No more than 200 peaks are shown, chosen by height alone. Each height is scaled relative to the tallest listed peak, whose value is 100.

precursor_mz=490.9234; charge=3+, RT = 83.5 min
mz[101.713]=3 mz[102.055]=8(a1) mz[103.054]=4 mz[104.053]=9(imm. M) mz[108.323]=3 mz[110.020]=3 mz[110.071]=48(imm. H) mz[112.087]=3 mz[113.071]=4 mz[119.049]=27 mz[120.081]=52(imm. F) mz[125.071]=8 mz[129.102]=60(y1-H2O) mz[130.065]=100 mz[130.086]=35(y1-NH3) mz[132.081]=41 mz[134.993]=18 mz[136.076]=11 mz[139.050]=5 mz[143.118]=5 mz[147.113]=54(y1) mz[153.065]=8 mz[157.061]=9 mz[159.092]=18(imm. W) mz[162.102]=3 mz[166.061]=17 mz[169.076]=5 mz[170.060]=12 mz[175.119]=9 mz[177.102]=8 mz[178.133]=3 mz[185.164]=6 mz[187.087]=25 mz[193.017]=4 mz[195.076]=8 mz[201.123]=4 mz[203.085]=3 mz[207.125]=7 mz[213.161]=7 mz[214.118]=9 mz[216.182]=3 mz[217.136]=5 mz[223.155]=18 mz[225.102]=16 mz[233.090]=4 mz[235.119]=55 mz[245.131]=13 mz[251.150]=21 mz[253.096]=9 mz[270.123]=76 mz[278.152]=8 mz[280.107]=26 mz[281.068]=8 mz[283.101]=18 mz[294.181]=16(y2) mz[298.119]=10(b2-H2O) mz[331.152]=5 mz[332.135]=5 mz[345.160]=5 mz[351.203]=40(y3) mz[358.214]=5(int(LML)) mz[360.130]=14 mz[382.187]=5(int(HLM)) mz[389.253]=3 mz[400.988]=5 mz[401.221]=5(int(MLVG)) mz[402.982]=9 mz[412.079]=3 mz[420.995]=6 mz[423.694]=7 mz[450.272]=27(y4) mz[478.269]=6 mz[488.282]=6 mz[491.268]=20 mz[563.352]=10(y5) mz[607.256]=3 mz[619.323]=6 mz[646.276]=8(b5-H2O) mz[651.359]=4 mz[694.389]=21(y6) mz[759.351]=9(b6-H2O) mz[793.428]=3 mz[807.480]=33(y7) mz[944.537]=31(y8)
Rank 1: EWNPHLMLVGFK
P(correct): 99%
Modifications: none
Mass error: -0.4 ppm
Explained intensity: 39%
Cleavages seen: 8 of 11
From protein: DNA / pantothenate metabolism flavofamily protein (BG04_5696, A0A0B6AQI6)
Location: 142-153
Measured neutral mass: 1469.748 Da
Order not shown by the fragments: E1-P4

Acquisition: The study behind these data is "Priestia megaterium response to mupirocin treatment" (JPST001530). Taxon: Priestia megaterium NBRC 15308 = ATCC 14581. Proteomic analysis of Priestia megaterium cells on a Q Exactive mass spectrometer. The protease here was trypsin. The instrument in this experiment was Q Exactive.